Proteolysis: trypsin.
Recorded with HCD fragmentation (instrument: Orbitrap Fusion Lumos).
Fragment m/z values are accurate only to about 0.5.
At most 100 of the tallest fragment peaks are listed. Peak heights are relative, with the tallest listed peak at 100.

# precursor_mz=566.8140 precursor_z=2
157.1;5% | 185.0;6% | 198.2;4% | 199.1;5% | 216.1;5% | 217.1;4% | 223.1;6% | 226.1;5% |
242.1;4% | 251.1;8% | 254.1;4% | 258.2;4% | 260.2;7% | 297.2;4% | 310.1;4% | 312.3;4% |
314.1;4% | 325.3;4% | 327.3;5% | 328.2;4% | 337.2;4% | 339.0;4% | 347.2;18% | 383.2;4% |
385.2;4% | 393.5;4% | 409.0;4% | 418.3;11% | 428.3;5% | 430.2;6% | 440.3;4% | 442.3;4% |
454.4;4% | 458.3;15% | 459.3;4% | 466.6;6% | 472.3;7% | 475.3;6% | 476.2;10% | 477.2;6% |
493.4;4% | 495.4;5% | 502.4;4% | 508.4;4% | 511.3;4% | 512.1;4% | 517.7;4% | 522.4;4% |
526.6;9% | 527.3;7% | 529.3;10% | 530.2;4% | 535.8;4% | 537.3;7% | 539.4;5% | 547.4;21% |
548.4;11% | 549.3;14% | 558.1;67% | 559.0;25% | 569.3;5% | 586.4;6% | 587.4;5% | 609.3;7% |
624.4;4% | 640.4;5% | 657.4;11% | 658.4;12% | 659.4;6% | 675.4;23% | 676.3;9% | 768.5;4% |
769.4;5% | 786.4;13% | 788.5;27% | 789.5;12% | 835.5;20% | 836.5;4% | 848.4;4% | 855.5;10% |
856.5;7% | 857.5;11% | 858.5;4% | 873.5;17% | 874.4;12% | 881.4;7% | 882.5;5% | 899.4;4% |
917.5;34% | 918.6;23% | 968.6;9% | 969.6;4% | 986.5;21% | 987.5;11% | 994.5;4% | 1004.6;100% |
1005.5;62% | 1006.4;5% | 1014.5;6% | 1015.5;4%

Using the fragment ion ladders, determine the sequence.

Precursor m/z 566.8140 at 2+ works out to 1131.613 Da neutral mass.

y ions in order from the C-terminus, measured from water plus a proton (19.018):
y2 260.2: +241.2 = a gap that could be K/Q + L/I
y3 347.2: +87.0 = S
y4 476.2: +129.0 = E
y5 547.4: +71.2 = A
y6 675.4: +128.0 = K/Q
y7 788.5: +113.1 = L/I
y8 917.5: +129.0 = E
y9 1004.6: +87.1 = S
The whole peptide (MH+) lies 128.0 above the last y ion, matching K/Q

b ladder from the N-terminus, baseline proton = 1.007:
b2 216.1: +215.1 = a gap that could be K/Q + S, or N + T
b4 458.3: +242.2 = a gap that could be E + L/I, or K/Q + N
b5 586.4: +128.1 = K/Q
b6 657.4: +71.0 = A
b7 786.4: +129.0 = E
b8 873.5: +87.1 = S
b9 986.5: +113.0 = L/I
Remaining mass between the last b ion and MH+ - H2O: 128.1 = K/Q

This spectrum was matched to KSEIQAESLK, which has a computed mass of 1131.614 Da. These steps cannot tell L from I or K from Q.

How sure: high
Peak identities: 1004.6 (y9), 558.1 (prec-H2O(2+)), 1005.5 (y9 iso1), 917.5 (y8), 788.5 (y7), 918.6 (y8 iso1), 675.4 (y6), 986.5 (b9), 547.4 (y5), 347.2 (y3), 873.5 (b8), 458.3 (b4), 786.4 (b7), 658.4 (y6-NH3), 874.4 (b8 iso1), 789.5 (y7 iso1), 657.4 (b6), 855.5 (b8-H2O), 529.3 (y5-H2O), 476.2 (y4), 968.6 (b9-H2O), 676.3 (y6 iso1), 260.2 (y2), 659.4 (y6-NH3 iso1), 586.4 (b5), 327.3 (b3-H2O), 640.4 (b6-NH3), 216.1 (b2), 769.4 (b7-NH3), 199.1 (b2-NH3), 440.3 (b4-H2O), 198.2 (b2-H2O), 768.5 (b7-H2O), 530.2 (y5-H2O iso1)